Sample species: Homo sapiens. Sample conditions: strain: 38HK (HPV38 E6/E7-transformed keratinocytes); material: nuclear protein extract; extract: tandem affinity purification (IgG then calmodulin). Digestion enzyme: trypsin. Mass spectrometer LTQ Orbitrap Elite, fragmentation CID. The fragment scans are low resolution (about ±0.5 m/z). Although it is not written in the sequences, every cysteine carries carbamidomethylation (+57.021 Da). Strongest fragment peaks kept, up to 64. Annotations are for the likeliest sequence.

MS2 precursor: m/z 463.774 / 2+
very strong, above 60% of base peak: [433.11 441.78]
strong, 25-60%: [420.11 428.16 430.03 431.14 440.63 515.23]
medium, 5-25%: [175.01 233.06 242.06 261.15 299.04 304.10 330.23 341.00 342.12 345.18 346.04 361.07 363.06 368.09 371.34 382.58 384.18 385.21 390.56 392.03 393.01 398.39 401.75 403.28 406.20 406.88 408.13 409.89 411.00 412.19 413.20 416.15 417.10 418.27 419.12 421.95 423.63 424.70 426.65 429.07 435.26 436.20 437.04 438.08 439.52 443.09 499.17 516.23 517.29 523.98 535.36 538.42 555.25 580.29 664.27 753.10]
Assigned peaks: {"y1": 175.01, "b3": 242.06, "b4": 299.04, "y3": 371.34, "b5": 412.19, "y4": 428.16, "y4 isotope": 429.07, "b6": 499.17, "y5": 515.23, "y5 isotope": 516.23}
Candidate sequences:
1. LGAGISGPVR - 90%
Mods: none
Theoretical neutral mass: 925.5345 Da
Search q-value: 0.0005
From protein: MAP kinase-activated protein kinase 5 (MAPKAPK5, Q8IW41)
Protein positions: 28-37
Order taken from the database: L1-A3, P8-V9